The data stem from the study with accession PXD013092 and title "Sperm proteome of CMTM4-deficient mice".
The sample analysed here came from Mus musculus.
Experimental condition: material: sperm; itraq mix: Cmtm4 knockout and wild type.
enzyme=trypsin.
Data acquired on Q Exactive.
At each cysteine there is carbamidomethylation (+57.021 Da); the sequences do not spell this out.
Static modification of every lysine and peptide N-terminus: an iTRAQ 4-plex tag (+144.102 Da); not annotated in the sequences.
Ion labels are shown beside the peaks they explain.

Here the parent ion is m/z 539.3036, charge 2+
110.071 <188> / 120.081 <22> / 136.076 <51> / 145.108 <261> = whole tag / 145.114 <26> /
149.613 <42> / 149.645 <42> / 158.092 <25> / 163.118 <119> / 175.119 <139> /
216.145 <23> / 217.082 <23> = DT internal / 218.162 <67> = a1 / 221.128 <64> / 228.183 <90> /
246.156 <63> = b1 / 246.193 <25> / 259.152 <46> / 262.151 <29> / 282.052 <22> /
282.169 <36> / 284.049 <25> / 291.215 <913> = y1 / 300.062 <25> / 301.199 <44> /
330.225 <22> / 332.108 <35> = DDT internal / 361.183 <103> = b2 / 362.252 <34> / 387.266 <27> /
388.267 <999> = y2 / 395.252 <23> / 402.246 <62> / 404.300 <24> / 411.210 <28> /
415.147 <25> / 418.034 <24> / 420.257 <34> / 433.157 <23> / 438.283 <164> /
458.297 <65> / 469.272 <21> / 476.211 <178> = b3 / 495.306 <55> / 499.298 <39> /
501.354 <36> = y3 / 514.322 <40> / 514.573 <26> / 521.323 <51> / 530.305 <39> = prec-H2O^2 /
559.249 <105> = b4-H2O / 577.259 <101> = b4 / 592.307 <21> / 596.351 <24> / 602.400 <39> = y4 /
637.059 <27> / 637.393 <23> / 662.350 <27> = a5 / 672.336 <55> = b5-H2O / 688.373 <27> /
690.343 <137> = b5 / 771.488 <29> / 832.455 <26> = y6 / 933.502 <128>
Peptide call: TDDTIPK (very high)
Modified residues: only the fixed ones
Chemical formula: C41[13C]6H80N10[15N]2O16
Calculated mass: 1076.5957 Da
Precursor error: -2.9 ppm
Backbone bonds with an ion: 6 of 6
Protein: Dynein axonemal heavy chain 17 (Dnah17, Q69Z23)
Position in protein: 1018-1024
Protein's organism: Mus musculus
Observed mass: 1076.593 Da
Order not shown by the fragments: none